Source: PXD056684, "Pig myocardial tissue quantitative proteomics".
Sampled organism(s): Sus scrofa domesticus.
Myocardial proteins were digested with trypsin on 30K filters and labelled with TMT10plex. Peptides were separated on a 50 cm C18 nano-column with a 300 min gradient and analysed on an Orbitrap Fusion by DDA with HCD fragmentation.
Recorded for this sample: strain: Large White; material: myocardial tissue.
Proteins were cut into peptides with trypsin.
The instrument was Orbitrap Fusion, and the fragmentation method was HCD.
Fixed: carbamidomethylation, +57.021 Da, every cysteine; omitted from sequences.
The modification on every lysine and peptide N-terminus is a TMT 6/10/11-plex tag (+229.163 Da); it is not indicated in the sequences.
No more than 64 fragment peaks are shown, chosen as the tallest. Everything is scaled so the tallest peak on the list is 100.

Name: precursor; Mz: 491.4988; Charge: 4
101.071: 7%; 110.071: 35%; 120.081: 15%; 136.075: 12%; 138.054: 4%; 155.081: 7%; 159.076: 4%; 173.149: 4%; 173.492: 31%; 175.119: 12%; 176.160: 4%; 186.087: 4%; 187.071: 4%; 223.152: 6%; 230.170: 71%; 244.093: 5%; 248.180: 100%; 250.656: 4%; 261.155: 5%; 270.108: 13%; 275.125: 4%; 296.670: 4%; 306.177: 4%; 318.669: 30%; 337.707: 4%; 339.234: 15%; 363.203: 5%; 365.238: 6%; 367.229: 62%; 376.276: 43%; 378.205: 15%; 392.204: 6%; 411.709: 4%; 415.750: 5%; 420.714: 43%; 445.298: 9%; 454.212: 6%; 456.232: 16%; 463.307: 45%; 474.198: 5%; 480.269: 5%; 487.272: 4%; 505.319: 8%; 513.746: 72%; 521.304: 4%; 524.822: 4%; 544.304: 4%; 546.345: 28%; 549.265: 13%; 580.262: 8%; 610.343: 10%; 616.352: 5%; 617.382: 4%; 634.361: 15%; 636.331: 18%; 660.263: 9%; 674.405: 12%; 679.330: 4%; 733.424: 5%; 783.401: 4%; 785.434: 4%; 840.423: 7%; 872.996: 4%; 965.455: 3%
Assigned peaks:
376.276,y1
463.307,y2
610.343,y3
367.229,b1
521.304,b3
261.155,b3(2+)
636.331,b4
318.669,b4(2+)
783.401,b5
392.204,b5(2+)
840.423,b6
420.714,b6(2+)
456.232,b7(2+)
513.746,b8(2+)
549.265,b9(2+)
445.298,y2-H2O
223.152,y2-H2O(2+)
546.345,y3-CH4SO
296.670,y3-H2O(2+)
617.382,y4-CH4SO
674.405,y5-CH4SO
411.709,b6-H2O(2+)
339.234,a1
155.081,internal-PG
159.076,internal-AD-CO
186.087,internal-QG
187.071,internal-AD
244.093,internal-GAD
270.108,internal-PGD
474.198,internal-PGDFG
101.071,imm Q
110.071,imm H
120.081,imm F
230.170,intact tag
Possible identities: {"HPGDFGADAQGAM(ox)SK": "99%"}
PTMs: oxidation on M13
Elemental formula: C78[13C]8H133N21[15N]2O27S
Monoisotopic mass: 1961.9671 Da
Precursor mass error: -0.5 ppm
Share of listed intensity explained: 68%
Cleavages seen: 11 of 14
Neutral mass: 1961.966 Da
Residues the ladder does not order: P2-G3, Q10-A12